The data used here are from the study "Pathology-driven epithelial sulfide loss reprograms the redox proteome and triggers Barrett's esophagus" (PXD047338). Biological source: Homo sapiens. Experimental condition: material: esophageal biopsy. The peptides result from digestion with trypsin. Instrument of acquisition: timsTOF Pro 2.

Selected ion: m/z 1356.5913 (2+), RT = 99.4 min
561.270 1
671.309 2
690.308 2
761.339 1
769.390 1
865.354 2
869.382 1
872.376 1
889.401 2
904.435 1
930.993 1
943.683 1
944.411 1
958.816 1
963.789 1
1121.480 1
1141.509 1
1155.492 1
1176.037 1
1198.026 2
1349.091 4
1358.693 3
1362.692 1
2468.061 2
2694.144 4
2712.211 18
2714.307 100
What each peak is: 561.270 = b5, 690.308 = b6 +E, 761.339 = b7 +A, 889.401 = b8 +Q, 872.376 = b8-NH3, 1121.480 = b10-H2O, 2712.211 = p
Matches:
1. AVDFQEAQSYADDNSLLFM(+31.99)ETSAK [speculative]